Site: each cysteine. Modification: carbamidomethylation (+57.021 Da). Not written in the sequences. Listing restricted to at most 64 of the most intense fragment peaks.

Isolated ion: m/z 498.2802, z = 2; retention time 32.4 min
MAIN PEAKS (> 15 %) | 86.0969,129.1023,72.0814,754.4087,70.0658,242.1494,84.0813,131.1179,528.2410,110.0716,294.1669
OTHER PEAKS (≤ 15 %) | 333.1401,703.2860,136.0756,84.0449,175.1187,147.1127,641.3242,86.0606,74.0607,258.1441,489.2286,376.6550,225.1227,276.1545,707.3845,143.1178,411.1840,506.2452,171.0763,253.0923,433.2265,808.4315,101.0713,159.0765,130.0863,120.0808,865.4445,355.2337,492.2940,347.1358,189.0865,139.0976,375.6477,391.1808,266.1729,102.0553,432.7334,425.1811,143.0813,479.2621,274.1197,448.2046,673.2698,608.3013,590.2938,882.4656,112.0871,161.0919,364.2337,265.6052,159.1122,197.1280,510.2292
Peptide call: IQLIHDEK - near certain, 99%
PTMs: none; Chemical formula: C44H74N12O14; Calculated mass: 994.5447 Da; Intensity explained: 53%; Bond coverage: 7 of 7; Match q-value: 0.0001; Protein match: Protein AHNAK2 (AHNAK2, Q8IVF2); Protein positions: 648-655; Taxon: Homo sapiens; Measured neutral mass: 994.546 Da; Residues whose order the peaks leave open: none
Marked peaks: E-H2O immonium at 84.0449; K-NH3 immonium at 84.0813; L/I immonium at 86.0969; Q immonium at 101.0713; E immonium at 102.0553; H immonium at 110.0716; y1-H2O at 129.1023; y1-NH3 at 130.0863; y1 at 147.1127; b2-NH3 at 225.1227; b2 at 242.1494; y2-H2O at 258.1441; y2 at 276.1545; b3 at 355.2337; internal-LIH at 364.2337; y3 at 391.1808; y7-H2O^2 at 432.7334; y7-NH3^2 at 433.2265; internal-LIHD at 479.2621; internal-QLIH at 492.2940; y4-H2O at 510.2292; y4 at 528.2410; y5 at 641.3242; y6 at 754.4087; y7-NH3 at 865.4445; y7 at 882.4656

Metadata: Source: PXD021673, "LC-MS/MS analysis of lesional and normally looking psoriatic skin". Origin (species): Homo sapiens. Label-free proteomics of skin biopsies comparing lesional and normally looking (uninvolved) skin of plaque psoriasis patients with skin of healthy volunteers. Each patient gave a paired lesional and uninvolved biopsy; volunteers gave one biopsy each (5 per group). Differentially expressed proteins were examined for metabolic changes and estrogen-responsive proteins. The sample: material: healthy skin; clinical group: healthy volunteer. The protease here was trypsin. Acquired on Q Exactive with HCD.